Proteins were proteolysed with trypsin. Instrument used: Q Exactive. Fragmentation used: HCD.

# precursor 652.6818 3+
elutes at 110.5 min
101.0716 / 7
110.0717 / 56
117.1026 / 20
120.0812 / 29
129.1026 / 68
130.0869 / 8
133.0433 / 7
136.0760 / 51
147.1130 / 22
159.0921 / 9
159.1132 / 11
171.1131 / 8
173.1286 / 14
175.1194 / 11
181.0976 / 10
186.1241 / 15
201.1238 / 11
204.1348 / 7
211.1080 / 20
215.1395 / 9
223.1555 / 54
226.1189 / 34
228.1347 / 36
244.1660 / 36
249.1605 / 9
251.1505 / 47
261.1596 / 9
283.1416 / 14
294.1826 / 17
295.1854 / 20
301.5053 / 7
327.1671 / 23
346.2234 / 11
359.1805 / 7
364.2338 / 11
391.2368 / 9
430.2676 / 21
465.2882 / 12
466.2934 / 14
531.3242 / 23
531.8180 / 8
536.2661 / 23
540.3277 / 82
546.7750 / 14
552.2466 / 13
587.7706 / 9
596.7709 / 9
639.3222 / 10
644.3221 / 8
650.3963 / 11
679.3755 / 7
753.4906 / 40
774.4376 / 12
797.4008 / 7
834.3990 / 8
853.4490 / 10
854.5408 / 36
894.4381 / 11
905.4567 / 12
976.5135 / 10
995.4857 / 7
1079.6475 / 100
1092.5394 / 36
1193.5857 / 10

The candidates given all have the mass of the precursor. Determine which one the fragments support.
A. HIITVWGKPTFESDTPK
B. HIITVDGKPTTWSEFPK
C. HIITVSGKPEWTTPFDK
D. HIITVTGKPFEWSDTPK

Choice B (HIITVDGKPTTWSEFPK). How many b and y ions match? 7 for A, 14 for B, 7 for C and 7 for D.

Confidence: 99%
Identified fragments: 129.1026: y(1)-H2O+; 110.0717: imm. H; 223.1555: a(2)+; 251.1505: b(2)+; 1092.5394: y(9)+; 244.1660: y(2)+; 120.0812: imm. F; 147.1130: y(1)+; 546.7750: y(9)++; 905.4567: b(16)++; 465.2882: b(4)+; 346.2234: b(3)-H2O+; 894.4381: y(7)+; 364.2338: b(3)+; 639.3222: y(11)++; 853.4490: y(15)++; 159.0921: imm. W; 391.2368: y(3)+; 130.0869: y(1)-NH3+; 995.4857: y(8)+; 679.3755: b(6)+